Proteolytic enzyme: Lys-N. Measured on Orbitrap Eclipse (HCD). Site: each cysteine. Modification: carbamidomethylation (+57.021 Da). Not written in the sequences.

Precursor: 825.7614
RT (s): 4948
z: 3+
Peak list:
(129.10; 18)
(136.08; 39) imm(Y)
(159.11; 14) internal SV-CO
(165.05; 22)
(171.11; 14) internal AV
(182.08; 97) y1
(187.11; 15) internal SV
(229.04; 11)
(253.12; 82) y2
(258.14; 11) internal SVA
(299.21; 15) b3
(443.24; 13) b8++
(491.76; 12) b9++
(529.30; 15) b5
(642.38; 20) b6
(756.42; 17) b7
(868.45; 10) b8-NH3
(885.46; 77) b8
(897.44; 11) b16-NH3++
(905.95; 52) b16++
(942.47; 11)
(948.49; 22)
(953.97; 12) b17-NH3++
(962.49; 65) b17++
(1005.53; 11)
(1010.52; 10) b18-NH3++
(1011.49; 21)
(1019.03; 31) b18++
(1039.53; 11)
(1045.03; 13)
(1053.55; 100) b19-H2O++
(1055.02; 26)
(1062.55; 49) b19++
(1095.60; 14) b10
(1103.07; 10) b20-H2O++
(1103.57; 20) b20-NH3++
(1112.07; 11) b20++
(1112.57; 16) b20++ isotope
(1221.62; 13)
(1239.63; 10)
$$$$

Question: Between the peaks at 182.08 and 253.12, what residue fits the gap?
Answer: The two peaks differ by 71.04; this matches alanine (A), residue mass 71.04.

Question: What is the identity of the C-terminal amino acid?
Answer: It is tyrosine (Y).

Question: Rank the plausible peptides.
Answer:
1. KAVTELNEPLSNEDRNLLSVAY [99%]